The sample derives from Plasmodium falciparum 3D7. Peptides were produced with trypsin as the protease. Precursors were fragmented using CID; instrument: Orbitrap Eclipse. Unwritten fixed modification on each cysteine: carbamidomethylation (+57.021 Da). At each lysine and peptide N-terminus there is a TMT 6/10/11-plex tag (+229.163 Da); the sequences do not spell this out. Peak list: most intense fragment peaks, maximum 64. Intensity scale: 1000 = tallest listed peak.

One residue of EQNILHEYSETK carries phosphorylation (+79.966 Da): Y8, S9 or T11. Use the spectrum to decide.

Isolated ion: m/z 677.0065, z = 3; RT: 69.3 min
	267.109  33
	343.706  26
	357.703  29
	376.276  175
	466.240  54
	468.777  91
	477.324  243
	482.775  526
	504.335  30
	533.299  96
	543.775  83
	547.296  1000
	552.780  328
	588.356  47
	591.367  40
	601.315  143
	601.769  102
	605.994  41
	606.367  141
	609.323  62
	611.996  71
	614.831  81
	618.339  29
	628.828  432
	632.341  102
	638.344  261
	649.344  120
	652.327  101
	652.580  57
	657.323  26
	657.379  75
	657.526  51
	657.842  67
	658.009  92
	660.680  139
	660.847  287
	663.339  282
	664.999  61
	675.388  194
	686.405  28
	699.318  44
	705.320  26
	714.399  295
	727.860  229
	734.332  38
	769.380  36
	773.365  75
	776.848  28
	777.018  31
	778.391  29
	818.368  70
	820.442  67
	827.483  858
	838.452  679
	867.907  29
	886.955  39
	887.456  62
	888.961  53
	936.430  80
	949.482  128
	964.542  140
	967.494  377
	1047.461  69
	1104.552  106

The modification is placed on S9, which gives EQNILHEYS[Phospho]ETK. For b8++ at 628.828 and y4 at 773.365, S9 gives a match and placement on Y8 gives none. Fits S9, not T11: y2 at 477.324, y3 at 606.367 and b10++ at 776.848.

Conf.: very high
Annotated peaks: y1 (376.276), y2 (477.324), y3 (606.367), y4 (773.365), y5 (936.430), y7++ (601.769), b3 (601.315), b4 (714.399), b5 (827.483), b6 (964.542), b6++ (482.775), b7++ (547.296), b8++ (628.828), b10++ (776.848), y3-H2O (588.356), y4-H3PO4 (675.388), y5-H3PO4 (838.452), y6-H3PO4 (967.494), y6-H2O (1047.461), y7-H3PO4 (1104.552), y7-H3PO4++ (552.780), y8-H3PO4++ (609.323), b9-H3PO4++ (663.339), b10-H3PO4++ (727.860), b11-H3PO4++ (778.391), b11-H2O++ (818.368), a4 (686.405), int HE (267.109)